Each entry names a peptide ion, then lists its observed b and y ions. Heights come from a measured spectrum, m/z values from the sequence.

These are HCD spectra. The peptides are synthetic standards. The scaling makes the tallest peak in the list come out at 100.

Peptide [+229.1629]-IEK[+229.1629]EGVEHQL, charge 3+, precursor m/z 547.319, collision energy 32
132.102 2.00% (y1)
260.160 16.00% (y2)
343.254 2.00% (b1)
397.219 7.00% (y3)
415.281 2.00% (b3^2)
472.297 2.00% (b2)
479.802 7.00% (b4^2)
508.313 9.00% (b5^2)
557.847 22.00% (b6^2)
622.369 100.00% (b7^2)
690.898 66.02% (b8^2)
1243.730 2.00% (b7)

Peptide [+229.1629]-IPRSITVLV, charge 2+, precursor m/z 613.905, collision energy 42
118.086 13.00% (y1)
231.170 49.00% (y2)
342.224 22.00% (b4^2)
343.254 100.00% (b1)
398.766 7.00% (b5^2)
449.290 77.00% (b6^2)
498.824 58.01% (b7^2)
555.366 32.01% (b8^2)
596.408 4.00% (b3)
683.440 6.00% (b4)
796.524 4.00% (b5)
884.556 73.00% (y8)
897.572 30.00% (b6)
996.640 23.00% (b7)

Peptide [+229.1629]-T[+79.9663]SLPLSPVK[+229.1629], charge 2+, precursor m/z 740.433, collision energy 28
376.276 46.00% (y1)
411.184 50.00% (b1)
435.287 4.00% (y6^2)
475.344 2.00% (y2)
498.216 14.00% (b2)
572.397 62.99% (y3)
611.300 85.01% (b3)
659.429 34.01% (y4)
708.353 1.00% (b4)
772.513 5.00% (y5)
821.437 9.00% (b5)
869.566 100.00% (y6)
908.469 4.00% (b6)
982.650 9.00% (y7)
1069.682 23.00% (y8)
1104.590 5.00% (b8)

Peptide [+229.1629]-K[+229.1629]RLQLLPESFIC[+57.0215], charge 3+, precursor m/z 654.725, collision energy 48
179.048 100.00% (y1)
292.133 11.00% (y2)
372.268 5.00% (b2^2)
428.810 3.00% (b3^2)
492.840 23.00% (b4^2)
549.382 27.00% (b5^2)
587.428 3.00% (b1)
605.924 23.00% (b6^2)
654.450 7.00% (b7^2)
718.971 18.01% (b8^2)
743.529 2.00% (b2)
762.487 3.00% (b9^2)
984.672 2.00% (b4)
1097.756 2.00% (b5)
1210.840 2.00% (b6)

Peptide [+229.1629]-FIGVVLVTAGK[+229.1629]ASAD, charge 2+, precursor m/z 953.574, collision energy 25
377.239 49.00% (b1)
490.323 48.00% (b2)
646.413 62.01% (b4)
745.481 49.00% (b5)
772.502 66.99% (b11^2)
777.430 56.98% (y6)
808.021 99.02% (b12^2)
848.468 32.01% (y7)
851.537 47.00% (b13^2)
858.565 60.01% (b6)
887.056 100.00% (b14^2)
949.515 75.98% (y8)
957.633 66.99% (b7)
1048.584 47.00% (y9)
1058.681 27.00% (b8)
1161.668 50.98% (y10)
1260.736 33.01% (y11)
1359.804 22.00% (y12)
1416.826 35.01% (y13)
1529.910 29.00% (y14)

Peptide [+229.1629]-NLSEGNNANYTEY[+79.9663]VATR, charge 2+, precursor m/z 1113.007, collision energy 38
175.119 56.01% (y1)
276.167 14.00% (y2)
344.213 100.00% (b1)
347.204 25.00% (y3)
446.272 15.00% (y4)
457.297 48.00% (b2)
544.329 36.01% (b3)
673.372 35.01% (b4)
689.302 18.99% (y5)
730.393 13.00% (b5)
818.344 9.00% (y6)
844.436 23.00% (b6)
919.392 15.00% (y7)
958.479 22.00% (b7)
1029.516 16.00% (b8)
1082.455 16.00% (y8)
1143.559 24.00% (b9)
1196.498 9.00% (y9)
1267.535 12.00% (y10)
1381.578 5.00% (y11)
1407.670 4.00% (b11)
1495.621 2.00% (y12)
1536.713 5.00% (b12)
1552.643 11.00% (y13)
1768.717 5.00% (y15)
1881.802 3.00% (y16)

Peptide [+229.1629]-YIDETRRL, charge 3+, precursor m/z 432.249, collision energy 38
132.102 32.01% (y1)
222.656 3.00% (y3^2)
273.180 77.98% (y4^2)
288.203 13.00% (y2)
337.701 64.01% (y5^2)
393.234 81.01% (b1)
395.214 24.00% (y6^2)
451.756 9.00% (y7^2)
506.318 34.01% (b2)
621.345 100.00% (b3)
750.387 17.00% (b4)
789.421 3.00% (y6)

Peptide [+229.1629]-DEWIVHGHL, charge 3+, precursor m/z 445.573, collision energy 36
132.102 4.00% (y1)
232.124 5.00% (y4^2)
269.161 31.01% (y2)
281.658 1.00% (y5^2)
326.182 24.00% (y3)
345.197 28.00% (b1)
463.241 18.99% (y4)
474.240 100.00% (b2)
505.269 1.00% (b6^2)
562.310 12.00% (y5)
660.319 81.01% (b3)
675.394 3.00% (y6)
773.403 24.00% (b4)
872.472 10.00% (b5)
1009.530 1.00% (b6)

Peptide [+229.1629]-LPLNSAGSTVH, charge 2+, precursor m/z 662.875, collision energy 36
156.077 100.00% (y1)
255.145 13.00% (y2)
343.254 34.01% (b1)
356.193 2.00% (y3)
440.307 2.00% (b2)
443.225 2.00% (y4)
500.246 4.00% (y5)
553.391 8.00% (b3)
571.283 1.00% (y6)
658.315 1.00% (y7)
667.434 11.00% (b4)
754.466 10.00% (b5)
772.358 1.00% (y8)
825.503 7.00% (b6)
882.525 8.00% (b7)
969.557 10.00% (b8)
982.495 7.00% (y10)
1070.604 14.00% (b9)
1169.673 6.00% (b10)

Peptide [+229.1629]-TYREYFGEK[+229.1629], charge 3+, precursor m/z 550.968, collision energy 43
325.695 20.00% (b3^2)
331.218 32.01% (b1)
355.208 2.00% (y4^2)
376.276 62.01% (y1)
390.216 14.00% (b4^2)
471.748 6.00% (b5^2)
494.281 26.00% (b2)
505.318 23.00% (y2)
545.282 4.00% (b6^2)
562.340 100.00% (y3)
573.793 6.00% (b7^2)
638.314 11.00% (b8^2)
650.382 2.00% (b3)
660.843 5.00% (y8^2)
709.408 41.99% (y4)
779.425 3.00% (b4)
872.472 10.00% (y5)
942.488 2.00% (b5)
1001.514 6.00% (y6)
1146.578 1.00% (b7)
1275.621 2.00% (b8)

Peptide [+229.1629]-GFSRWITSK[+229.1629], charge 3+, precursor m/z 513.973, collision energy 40
287.192 9.00% (b1)
339.200 46.00% (b4^2)
376.276 34.01% (y1)
432.240 5.00% (b5^2)
434.260 18.99% (b2)
463.308 52.00% (y2)
488.782 3.00% (b6^2)
510.314 2.00% (y6^2)
521.292 15.00% (b3)
539.306 10.00% (b7^2)
553.830 4.00% (y7^2)
564.355 100.00% (y3)
582.822 8.00% (b8^2)
627.364 8.00% (y8^2)
677.440 28.00% (y4)
863.519 17.00% (y5)

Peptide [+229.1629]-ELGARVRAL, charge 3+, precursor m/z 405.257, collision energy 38
132.102 17.00% (y1)
203.139 7.00% (y2)
307.708 1.00% (y5^2)
343.227 3.00% (y6^2)
359.213 100.00% (b1)
371.738 41.99% (y7^2)
378.732 28.00% (b5^2)
428.280 33.01% (y8^2)
458.309 25.00% (y4)
472.297 39.99% (b2)
506.317 1.00% (b7^2)
529.318 52.00% (b3)
600.355 7.00% (b4)
855.525 1.00% (b6)